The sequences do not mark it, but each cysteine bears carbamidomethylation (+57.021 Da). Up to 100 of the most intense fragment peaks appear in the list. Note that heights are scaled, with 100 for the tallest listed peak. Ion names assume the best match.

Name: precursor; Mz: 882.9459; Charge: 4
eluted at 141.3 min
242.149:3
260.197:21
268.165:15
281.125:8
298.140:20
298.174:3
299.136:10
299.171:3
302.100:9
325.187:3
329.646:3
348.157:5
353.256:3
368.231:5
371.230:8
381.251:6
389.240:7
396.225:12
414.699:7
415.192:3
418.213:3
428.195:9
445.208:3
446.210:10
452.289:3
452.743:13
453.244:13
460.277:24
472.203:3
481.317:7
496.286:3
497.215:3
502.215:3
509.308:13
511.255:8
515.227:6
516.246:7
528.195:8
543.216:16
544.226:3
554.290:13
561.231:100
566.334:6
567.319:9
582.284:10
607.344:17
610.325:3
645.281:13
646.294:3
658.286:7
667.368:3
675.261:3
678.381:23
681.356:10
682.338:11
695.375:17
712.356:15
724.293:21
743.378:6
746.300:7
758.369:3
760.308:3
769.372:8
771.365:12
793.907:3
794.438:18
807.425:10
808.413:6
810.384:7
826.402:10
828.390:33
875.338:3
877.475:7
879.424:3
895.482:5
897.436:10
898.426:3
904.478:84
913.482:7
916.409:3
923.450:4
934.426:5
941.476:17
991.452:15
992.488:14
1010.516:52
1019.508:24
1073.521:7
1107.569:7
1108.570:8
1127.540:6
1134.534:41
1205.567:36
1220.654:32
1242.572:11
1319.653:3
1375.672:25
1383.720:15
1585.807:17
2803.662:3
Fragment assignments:
m/z 242.15: b3
m/z 260.20: y2
m/z 268.17: internal-GPL
m/z 298.14: internal-PEA
m/z 299.14: internal-PGGS
m/z 299.17: b4
m/z 302.10: internal-ADD
m/z 325.19: internal-GGPL
m/z 348.16: internal-EAF
m/z 368.23: a5
m/z 371.23: y3-H2O
m/z 381.25: internal-PLGL
m/z 389.24: y3
m/z 396.23: b5
m/z 445.21: internal-PEAF
m/z 452.29: internal-PLGLA
m/z 452.74: y8^2
m/z 453.24: y8^2 13C
m/z 460.28: y4
m/z 481.32: a6
m/z 509.31: b6
m/z 516.25: internal-PEAFA
m/z 561.23: internal-PGGSFD
m/z 566.33: b7
m/z 607.34: y5
m/z 678.38: y6
m/z 695.38: b8
m/z 794.44: b9
m/z 807.43: y7
m/z 877.48: b10-H2O
m/z 895.48: b10
m/z 904.48: y8
m/z 1010.52: b11
m/z 1019.51: y9
m/z 1073.52: y21^2
m/z 1107.57: b12
m/z 1108.57: b12 13C
m/z 1134.53: y10
m/z 1205.57: y11
m/z 1220.65: b13
m/z 1375.67: y13
m/z 1383.72: b14
m/z 1585.81: y15
Shortlist:
#1 IAGGPLGEVTDPIYPGGSFDPLGLADDPEAFAELK, 0.90
Share of listed intensity explained: 64%
Bonds covered: 24 of 34
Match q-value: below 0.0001

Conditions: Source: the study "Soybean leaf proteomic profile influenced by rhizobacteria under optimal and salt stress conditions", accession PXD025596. The sample originates from Glycine max. Experimental condition: material: leaf; setting: growth chamber, vermiculite; time: 28 days after planting. Proteolysis: trypsin. Which instrument? Q Exactive HF.